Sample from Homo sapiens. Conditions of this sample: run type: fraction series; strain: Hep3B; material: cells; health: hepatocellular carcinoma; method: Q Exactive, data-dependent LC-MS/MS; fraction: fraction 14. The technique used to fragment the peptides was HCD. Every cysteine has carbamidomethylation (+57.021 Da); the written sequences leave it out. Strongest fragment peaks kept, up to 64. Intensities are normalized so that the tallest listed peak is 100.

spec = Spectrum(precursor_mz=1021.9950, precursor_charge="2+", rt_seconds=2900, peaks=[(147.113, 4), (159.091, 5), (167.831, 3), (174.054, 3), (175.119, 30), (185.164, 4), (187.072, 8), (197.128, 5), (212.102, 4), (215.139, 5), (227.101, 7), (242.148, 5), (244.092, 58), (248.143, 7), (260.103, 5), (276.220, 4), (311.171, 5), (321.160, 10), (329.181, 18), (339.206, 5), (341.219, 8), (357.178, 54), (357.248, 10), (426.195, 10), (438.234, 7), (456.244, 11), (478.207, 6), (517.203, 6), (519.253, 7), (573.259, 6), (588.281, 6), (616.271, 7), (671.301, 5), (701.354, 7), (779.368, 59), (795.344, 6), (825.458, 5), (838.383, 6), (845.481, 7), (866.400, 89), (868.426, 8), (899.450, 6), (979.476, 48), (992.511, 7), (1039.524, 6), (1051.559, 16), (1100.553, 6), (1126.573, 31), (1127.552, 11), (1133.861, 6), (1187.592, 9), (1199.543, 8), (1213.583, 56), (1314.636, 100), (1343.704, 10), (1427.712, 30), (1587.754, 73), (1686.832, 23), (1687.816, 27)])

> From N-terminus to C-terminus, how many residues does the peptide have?
Residue count: 18.

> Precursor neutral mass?
The expression (m/z − 1.00728) × 2 evaluates to 2041.975 Da.

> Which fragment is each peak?
175.119: y(1) +R | 519.253: y(4) +TQD | 779.368: y(6) +PY | 866.400: y(7) +S | 979.476: y(8) +I | 1213.583: y(10) +SF | 1314.636: y(11) +T | 1427.712: y(12) +I | 1587.754: y(13) +C | 1686.832: y(14) +V | 187.072: b(2) +DA | 244.092: b(3) +G | 357.178: b(4) +L | 456.244: b(5) +V | 616.271: b(6) +C | 438.234: b(5)-H2O | 329.181: a(4) | 588.281: a(6) | 197.128: internal-IT-H2O | 215.139: internal-IT | 242.148: internal-AGL | 341.219: internal-AGLV

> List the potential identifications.
DAGLVCITSFISPYTQDR 99%

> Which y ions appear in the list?
y1, y4, y6, y7, y8, y10, y11, y12, y13 and y14.

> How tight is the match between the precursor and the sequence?
We calculate m/z 1021.9962, so the error is -1.2 ppm.

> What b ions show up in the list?
b2, b3, b4, b5 and b6.

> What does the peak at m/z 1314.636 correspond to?
m/z: 1314.636 | Ion: y(11) | Description: the last 11 residues (TSFISPYTQDR), charge 1+